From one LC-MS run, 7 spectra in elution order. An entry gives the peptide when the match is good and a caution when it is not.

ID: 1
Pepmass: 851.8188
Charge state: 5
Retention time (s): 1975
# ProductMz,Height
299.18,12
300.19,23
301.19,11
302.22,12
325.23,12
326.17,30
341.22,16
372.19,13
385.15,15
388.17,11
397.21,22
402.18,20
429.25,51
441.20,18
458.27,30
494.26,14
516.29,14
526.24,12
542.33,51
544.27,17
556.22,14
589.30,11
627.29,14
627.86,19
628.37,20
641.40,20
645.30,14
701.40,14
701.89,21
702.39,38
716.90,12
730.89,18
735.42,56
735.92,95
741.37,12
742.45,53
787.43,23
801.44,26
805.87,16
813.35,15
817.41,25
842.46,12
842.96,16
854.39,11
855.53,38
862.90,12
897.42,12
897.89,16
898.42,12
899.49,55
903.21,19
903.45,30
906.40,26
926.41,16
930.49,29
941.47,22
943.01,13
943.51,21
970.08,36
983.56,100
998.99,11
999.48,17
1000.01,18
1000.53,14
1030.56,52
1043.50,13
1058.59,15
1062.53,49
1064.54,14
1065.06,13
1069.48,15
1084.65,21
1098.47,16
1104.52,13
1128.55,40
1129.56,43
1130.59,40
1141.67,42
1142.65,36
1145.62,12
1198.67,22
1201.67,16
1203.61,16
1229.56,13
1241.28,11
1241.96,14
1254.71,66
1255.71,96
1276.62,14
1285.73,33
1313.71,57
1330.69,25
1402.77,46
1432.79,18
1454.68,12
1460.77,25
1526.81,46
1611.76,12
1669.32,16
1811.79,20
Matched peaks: 589.30 y5, 702.39 y6 +L, 817.41 y7 +D, 930.49 y8 +L, 1058.59 y9 +K, 1254.71 y11 +PV, 627.86 y11++, 701.40 y12++ +F, 801.44 y14++ +EA, 899.49 y16++ +PV, 943.01 y17++ +S, 1241.28 y33+++, 372.19 b4, 645.30 b6 +C[Carbamidomethyl]L, 842.46 y15-NH3++, 627.29 b6-H2O, 897.42 b16-H2O++, 701.89 y12++ 13C, 943.51 y17++ 13C, 1255.71 y11 13C
Top candidate: GSVQC[Carbamidomethyl]LPDLDDEKKPEDAQENSPVEAFPVKLDLTTDPR via the M+2 peak (prob. 85%) or GSVQC[Carbamidomethyl]LPDLDDEKKPEDAQEN[Deamidated]SPVEAFPVKLDLTTDPR via the M+1 peak (prob. 5%)
A deamidated peptide is hard to tell from a heavier isotope of the unmodified one.
Modifications: carbamidomethylation on C5 | Elemental formula: C182H290N48O67S | Backbone bonds with an ion: 13 of 37 | Measured neutral mass: 4254.058 Da (M+2 peak) | Order not fixed by the main ion series: G1-Q4, P7-N21, P23-V24, E25-A26, P28-V29, T34-R38

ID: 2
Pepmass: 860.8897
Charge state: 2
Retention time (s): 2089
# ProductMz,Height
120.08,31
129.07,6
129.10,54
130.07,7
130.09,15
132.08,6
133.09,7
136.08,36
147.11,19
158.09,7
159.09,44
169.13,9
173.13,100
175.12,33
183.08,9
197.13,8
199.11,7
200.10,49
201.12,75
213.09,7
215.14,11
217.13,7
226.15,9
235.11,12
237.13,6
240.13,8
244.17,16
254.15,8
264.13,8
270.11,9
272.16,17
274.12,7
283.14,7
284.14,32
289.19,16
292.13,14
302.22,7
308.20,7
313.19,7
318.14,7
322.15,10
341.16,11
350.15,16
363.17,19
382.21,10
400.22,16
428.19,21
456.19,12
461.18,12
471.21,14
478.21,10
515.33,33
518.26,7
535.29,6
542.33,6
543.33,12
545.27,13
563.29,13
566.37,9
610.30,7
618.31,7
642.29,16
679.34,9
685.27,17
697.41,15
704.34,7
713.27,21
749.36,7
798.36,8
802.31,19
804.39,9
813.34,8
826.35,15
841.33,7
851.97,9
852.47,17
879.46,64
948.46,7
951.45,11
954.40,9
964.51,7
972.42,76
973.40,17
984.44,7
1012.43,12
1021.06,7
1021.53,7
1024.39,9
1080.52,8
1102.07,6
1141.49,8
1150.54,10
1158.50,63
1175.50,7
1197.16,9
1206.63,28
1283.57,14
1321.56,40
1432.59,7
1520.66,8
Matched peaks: 284.14 y2 +HQ, 341.16 y3 +G, 428.19 y4 +S, 642.29 y6 +S[Formyl]V, 802.31 y7 +C[Carbamidomethyl], 972.42 y9 +LG, 1158.50 y10 +W, 1321.56 y11 +Y, 1520.66 y13 +AQ, 201.12 b2 +SI, 272.16 b3 +A, 400.22 b4 +Q, 563.29 b5 +Y, 749.36 b6 +W, 129.07 y1-H2O, 841.33 y8-H2O, 954.40 y9-H2O, 1432.59 y12-NH3, 254.15 b3-H2O, 382.21 b4-H2O, 545.27 b5-H2O, 173.13 a2, 244.17 a3, 535.29 a5, 200.10 int(AQ), 264.13 int(QY-CO), 292.13 int(QY), 313.19 int(IAQ), 322.15 int(YW-CO), 350.15 int(YW), 363.17 int(AQY), 478.21 int(QYW), 136.08 Y immonium, 159.09 W immonium
Top candidate: SIAQYWLGC[Carbamidomethyl]S[Formyl]VSGHQ (prob. 55%) or SIAQYWLGC[Carbamidomethyl]SVS[Formyl]GHQ (prob. 30%)
These differ only in where the modification sits.
Measured neutral mass: 1719.765 Da

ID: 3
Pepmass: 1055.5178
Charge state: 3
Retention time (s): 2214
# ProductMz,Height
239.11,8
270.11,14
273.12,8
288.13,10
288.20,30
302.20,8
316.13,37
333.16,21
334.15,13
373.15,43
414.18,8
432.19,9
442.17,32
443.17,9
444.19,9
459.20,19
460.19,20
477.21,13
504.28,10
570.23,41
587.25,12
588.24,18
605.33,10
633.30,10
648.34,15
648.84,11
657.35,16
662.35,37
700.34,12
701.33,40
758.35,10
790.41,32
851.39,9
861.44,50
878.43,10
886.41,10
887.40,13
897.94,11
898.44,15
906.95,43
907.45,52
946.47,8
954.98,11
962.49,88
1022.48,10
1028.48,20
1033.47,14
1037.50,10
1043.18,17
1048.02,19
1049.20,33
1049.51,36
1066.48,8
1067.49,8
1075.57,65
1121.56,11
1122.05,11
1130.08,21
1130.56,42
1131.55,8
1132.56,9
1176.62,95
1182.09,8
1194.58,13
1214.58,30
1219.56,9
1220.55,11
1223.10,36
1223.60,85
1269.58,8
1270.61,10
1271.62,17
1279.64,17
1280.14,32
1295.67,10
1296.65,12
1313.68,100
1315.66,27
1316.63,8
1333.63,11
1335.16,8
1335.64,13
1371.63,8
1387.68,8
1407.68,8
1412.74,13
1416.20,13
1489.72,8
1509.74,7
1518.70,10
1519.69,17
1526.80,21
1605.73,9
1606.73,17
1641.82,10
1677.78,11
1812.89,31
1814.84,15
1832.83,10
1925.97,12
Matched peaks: 288.20 y2 +LR, 504.28 y4 +SE, 605.33 y5 +T, 662.35 y6 +G, 790.41 y7 +Q, 861.44 y8 +A, 962.49 y9 +T, 1075.57 y10 +L, 1176.62 y11 +T, 1313.68 y12 +H, 657.35 y12++, 1412.74 y13 +V, 1526.80 y14 +N, 1641.82 y15 +D, 878.43 y16++ +N, 1812.89 y17 +G, 906.95 y17++, 1925.97 y18 +L, 1130.08 y20++ +FW, 1194.58 y21++ +E, 1223.10 y22++ +G, 1279.64 y23++ +L, 333.16 b3 +QGF, 477.21 b5 +GS, 1407.68 b13, 1295.67 y12-H2O, 1296.65 y12-NH3, 648.34 y12-H2O++, 648.84 y12-NH3++, 897.94 y17-H2O++, 898.44 y17-NH3++, 954.98 y18-NH3++, 1048.02 y19-NH3++, 1121.56 y20-NH3++, 1214.58 y22-NH3++, 1335.16 y24-NH3++, 316.13 b3-NH3, 373.15 b4-NH3, 459.20 b5-H2O, 460.19 b5-NH3, 587.25 b6-H2O, 588.24 b6-NH3, 700.34 b7-H2O, 701.33 b7-NH3, 758.35 b8-NH3, 886.41 b9-H2O, 887.40 b9-NH3, 1033.47 b10-H2O, 1219.56 b11-H2O, 1220.55 b11-NH3, 1333.63 b12-NH3, 1832.83 b17-NH3, 1270.61 b24-H2O++, 239.11 int(HT), 273.12 int(GSQ), 907.45 y17++ 13C, 1223.60 y22++ 13C, 1280.14 y23++ 13C
Top candidate: QGFGSQLGEFWLGNDNVHTLTAQGTSELR via the M+2 peak (prob. 99%)
Modifications: none | Elemental formula: C138H208N40O46 | Backbone bonds with an ion: 22 of 28 | Measured neutral mass: 3163.532 Da (M+2 peak) | Order not fixed by the main ion series: Q1-F3, G4-S5, F10-W11, S26-E27, L28-R29

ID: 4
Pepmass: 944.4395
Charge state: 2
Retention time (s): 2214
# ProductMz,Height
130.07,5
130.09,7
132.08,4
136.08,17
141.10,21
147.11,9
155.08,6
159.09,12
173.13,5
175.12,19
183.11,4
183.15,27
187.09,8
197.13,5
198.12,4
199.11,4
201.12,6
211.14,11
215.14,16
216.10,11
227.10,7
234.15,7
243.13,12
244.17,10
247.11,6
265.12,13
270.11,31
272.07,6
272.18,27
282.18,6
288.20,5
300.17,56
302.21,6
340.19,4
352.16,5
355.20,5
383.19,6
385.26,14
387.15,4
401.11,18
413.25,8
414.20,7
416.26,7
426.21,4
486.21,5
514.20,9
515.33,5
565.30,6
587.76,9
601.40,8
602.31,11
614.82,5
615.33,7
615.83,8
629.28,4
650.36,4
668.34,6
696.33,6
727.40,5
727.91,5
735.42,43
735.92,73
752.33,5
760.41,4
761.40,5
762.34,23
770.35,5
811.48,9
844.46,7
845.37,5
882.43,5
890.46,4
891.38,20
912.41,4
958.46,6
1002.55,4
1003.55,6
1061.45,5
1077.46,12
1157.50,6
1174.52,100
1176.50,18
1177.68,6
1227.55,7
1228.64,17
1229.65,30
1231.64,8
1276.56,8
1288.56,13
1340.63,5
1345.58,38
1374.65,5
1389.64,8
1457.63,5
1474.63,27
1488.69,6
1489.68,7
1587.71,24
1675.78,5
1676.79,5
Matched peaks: 175.12 y1 +R, 288.20 y2 +L, 385.26 y3 +P, 602.31 y5 +GC[Carbamidomethyl], 762.34 y6 +C[Carbamidomethyl], 891.38 y7 +E, 1077.46 y8 +W, 1174.52 y9 +P, 587.76 y9++, 1288.56 y10 +N, 1345.58 y11 +G, 1474.63 y12 +E, 1587.71 y13 +L, 300.17 b2 +LW, 413.25 b3 +L, 696.33 b6-NH3, 272.18 a2, 414.20 int(LEGN), 159.09 W immonium
Top candidate: LWLEGNPWEC[Carbamidomethyl]GC[Carbamidomethyl]PLR via the M+1 peak (prob. 99%)
Modifications: carbamidomethylation on C10 and carbamidomethylation on C12 | Elemental formula: C84H123N23O23S2 | Backbone bonds with an ion: 12 of 14 | Measured neutral mass: 1886.864 Da (M+1 peak) | Order not fixed by the main ion series: L1-W2, G11-C12

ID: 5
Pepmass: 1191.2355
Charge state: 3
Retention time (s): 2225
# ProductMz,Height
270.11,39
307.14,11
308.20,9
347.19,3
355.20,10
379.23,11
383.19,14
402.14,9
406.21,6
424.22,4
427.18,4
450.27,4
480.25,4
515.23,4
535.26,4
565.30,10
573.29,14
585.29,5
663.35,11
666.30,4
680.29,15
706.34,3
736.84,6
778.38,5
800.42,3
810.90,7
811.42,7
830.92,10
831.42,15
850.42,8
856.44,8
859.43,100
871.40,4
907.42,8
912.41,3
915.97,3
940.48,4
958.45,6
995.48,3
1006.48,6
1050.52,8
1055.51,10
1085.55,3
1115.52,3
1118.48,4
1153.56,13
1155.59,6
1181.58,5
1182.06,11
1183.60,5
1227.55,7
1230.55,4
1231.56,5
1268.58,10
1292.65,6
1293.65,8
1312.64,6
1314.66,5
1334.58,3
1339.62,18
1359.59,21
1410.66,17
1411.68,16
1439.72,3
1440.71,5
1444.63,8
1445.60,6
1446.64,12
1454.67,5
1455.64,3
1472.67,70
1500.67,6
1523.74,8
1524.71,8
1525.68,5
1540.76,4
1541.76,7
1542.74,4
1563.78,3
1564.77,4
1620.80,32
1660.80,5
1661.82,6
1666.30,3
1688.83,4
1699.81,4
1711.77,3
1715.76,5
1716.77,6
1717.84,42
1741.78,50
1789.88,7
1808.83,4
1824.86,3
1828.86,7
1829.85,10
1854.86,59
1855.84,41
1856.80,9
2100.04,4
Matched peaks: 307.14 y2 +C[Carbamidomethyl]K, 406.21 y3 +V, 535.26 y4 +E, 663.35 y5 +K, 778.38 y6 +D, 907.42 y7 +E, 1006.48 y8 +V, 1153.56 y9 +F, 1268.58 y10 +D, 1339.62 y11 +A, 1410.66 y12 +A, 1523.74 y13 +L, 1620.80 y14 +P, 810.90 y14++, 1717.84 y15 +P, 859.43 y15++, 915.97 y16++ +L, 2100.04 y19 +PGD, 1050.52 y19++, 402.14 b3 +[Delta:H(2)C(2)]-SQC[Carbamidomethyl], 515.23 b4 +L, 1115.52 b9, 1230.55 b10 +D, 1359.59 b11 +E, 680.29 b11++, 1472.67 b12 +L, 736.84 b12++, 1741.78 b15 +PGD, 1854.86 b16 +L, 850.42 y15-H2O++, 1454.67 b12-H2O, 1455.64 b12-NH3, 270.11 int(PGD), 308.20 int(LPP), 379.23 int(PPLA), 383.19 int(LPGD), 450.27 int(PPLAA), 480.25 int(PGDLP), 565.30 int(PPLAAD), 1231.56 b10 13C
Top candidate: [Delta:H(2)C(2)]-SQC[Carbamidomethyl]LSEVERDELPGDLPPLAADFVEDKEVC[Carbamidomethyl]K (prob. 35%)
Measured neutral mass: 3570.685 Da

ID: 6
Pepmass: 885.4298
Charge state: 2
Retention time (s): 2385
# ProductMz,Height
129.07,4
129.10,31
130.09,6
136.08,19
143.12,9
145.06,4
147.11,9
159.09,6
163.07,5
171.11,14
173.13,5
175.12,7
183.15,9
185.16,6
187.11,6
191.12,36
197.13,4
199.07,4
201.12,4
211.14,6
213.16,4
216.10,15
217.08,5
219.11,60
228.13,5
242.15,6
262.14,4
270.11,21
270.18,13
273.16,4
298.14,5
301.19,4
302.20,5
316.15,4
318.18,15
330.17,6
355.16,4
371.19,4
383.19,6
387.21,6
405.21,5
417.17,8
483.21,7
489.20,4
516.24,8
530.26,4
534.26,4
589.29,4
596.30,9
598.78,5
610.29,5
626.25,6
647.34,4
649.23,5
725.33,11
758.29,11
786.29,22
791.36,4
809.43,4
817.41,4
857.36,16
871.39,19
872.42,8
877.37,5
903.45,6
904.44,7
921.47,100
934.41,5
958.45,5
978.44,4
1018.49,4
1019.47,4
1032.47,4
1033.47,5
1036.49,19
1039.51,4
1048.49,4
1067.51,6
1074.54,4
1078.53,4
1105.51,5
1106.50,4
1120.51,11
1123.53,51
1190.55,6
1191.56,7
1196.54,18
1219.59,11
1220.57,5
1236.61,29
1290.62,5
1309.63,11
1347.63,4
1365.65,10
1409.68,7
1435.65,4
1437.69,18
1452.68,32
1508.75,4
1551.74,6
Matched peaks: 163.07 y2 +GS, 1036.49 y10, 1123.53 y11 +S, 1236.61 y12 +L, 1365.65 y13 +E, 1452.68 y14 +S, 1551.74 y15 +V, 219.11 b2 +AF, 318.18 b3 +V, 405.21 b4 +S, 534.26 b5 +E, 647.34 b6 +L, 1067.51 b10, 1196.54 b11 +E, 1309.63 b12 +L, 1437.69 b13 +Q, 145.06 y2-H2O, 216.10 y3-H2O, 1018.49 y10-H2O, 1019.47 y10-NH3, 1105.51 y11-H2O, 1106.50 y11-NH3, 1219.59 y12-NH3, 1347.63 y13-H2O, 1435.65 y14-NH3, 387.21 b4-H2O, 516.24 b5-H2O, 191.12 a2, 1039.51 a10, 129.07 int(AG), 143.12 int(VA-CO), 171.11 int(VA), 173.13 int(LS-CO), 187.11 int(VS), 197.13 int(PV), 199.07 int(SE-H2O), 201.12 int(LS), 217.08 int(SE), 228.13 int(QV), 242.15 int(LQ), 298.14 int(VSE-H2O), 316.15 int(VSE), 330.17 int(SEL), 371.19 int(ELQ)
Top candidate: AFVSELSDPVELQVAGS plus a sodium ion in place of a proton (+21.982 Da), site not determined (prob. 90%)
Measured neutral mass: 1768.845 Da

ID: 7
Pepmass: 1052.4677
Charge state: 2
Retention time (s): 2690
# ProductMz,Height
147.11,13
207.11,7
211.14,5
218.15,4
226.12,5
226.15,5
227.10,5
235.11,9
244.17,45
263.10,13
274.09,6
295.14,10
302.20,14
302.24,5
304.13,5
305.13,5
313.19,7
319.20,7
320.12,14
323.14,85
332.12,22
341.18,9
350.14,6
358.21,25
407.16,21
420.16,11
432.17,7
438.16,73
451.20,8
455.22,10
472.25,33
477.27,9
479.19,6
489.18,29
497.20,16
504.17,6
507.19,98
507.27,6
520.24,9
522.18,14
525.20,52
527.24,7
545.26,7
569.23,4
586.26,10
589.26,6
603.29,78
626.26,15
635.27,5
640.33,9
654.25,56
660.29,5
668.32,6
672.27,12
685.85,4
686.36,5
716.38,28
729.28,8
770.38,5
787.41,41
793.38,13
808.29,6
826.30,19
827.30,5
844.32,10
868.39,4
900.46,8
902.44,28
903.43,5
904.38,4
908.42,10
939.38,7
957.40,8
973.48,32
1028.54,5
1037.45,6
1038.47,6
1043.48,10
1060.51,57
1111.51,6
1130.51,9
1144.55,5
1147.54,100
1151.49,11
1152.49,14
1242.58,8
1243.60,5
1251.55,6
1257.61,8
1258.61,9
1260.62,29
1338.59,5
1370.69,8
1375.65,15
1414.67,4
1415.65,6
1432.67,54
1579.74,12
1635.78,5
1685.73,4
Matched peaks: 147.11 y1 +K, 244.17 y2 +P, 358.21 y3 +N, 472.25 y4 +N, 603.29 y5 +M, 716.38 y6 +I, 787.41 y7 +A, 902.44 y8 +D, 973.48 y9 +A, 1060.51 y10 +S, 1147.54 y11 +S, 1260.62 y12 +L, 1375.65 y13 +D, 1432.67 y14 +G, 1579.74 y15 +F, 323.14 b2 +[Formyl]-FF, 438.16 b3 +D, 525.20 b4 +S, 672.27 b5 +F, 844.32 b7 +GD, 957.40 b8 +L, 226.15 y2-H2O, 341.18 y3-NH3, 455.22 y4-NH3, 586.26 y5-NH3, 770.38 y7-NH3, 1130.51 y11-NH3, 1243.60 y12-NH3, 1414.67 y14-H2O, 1415.65 y14-NH3, 305.13 b2-H2O, 420.16 b3-H2O, 507.19 b4-H2O, 654.25 b5-H2O, 826.30 b7-H2O, 939.38 b8-H2O, 295.14 a2, 497.20 a4, 207.11 int(SF-CO), 235.11 int(SF), 263.10 int(FD), 320.12 int(FGD), 332.12 int(FDS-H2O), 350.14 int(FDS), 407.16 int(DSFG)
Top candidate: [Formyl]-FFDSFGDLSSADAIMNNPK (prob. 70%)
Measured neutral mass: 2102.921 Da

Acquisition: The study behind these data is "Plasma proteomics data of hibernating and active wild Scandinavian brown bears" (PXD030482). The sample material stems from Ursus arctos arctos. Experimental condition: material: blood plasma (EDTA); extract: 50K MWCO filter permeate. The enzyme used for digestion was trypsin. Acquired on Q Exactive HF with HCD.